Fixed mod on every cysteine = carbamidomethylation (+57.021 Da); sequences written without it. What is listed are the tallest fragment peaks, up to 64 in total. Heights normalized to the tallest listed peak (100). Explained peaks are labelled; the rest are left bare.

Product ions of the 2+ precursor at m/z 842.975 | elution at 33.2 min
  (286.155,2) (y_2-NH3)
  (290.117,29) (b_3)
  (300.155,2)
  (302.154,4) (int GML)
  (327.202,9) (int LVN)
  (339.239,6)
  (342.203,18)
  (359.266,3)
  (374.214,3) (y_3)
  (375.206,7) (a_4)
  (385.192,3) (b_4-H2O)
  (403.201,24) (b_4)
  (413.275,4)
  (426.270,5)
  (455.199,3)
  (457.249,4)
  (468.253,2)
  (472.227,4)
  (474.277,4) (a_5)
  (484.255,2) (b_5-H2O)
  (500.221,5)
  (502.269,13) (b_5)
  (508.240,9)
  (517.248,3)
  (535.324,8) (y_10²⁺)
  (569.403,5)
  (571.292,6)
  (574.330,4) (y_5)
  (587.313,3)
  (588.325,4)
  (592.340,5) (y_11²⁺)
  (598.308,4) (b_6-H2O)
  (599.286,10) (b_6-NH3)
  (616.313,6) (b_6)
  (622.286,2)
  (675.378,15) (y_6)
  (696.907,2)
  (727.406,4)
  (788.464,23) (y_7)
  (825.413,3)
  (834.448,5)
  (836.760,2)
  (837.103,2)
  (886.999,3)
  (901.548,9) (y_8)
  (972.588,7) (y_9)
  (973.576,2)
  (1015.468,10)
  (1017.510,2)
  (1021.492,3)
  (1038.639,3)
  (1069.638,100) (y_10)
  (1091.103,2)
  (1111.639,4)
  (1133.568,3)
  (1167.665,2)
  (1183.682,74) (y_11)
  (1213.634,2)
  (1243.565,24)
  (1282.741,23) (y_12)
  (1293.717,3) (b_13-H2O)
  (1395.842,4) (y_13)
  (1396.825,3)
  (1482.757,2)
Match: TGMLVNPAIITTVAQR (firm)
Monoisotopic mass: 1683.9342 Da
Bond coverage: 10 of 15
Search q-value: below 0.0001
Protein: hydroxymethylpyrimidine kinase (thiD, Q1DA15)
Protein's organism: Myxococcus xanthus
Residues the ladder does not order: T1-M3, T12-V13, A14-R16

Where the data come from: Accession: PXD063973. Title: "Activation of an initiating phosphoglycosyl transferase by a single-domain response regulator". Sample from Myxococcus xanthus DK 1622. Recorded for this sample: strain: DK1622 background; material: cells. The digestion used trypsin. The instrument in this experiment was Orbitrap Exploris 480; ions were fragmented by HCD.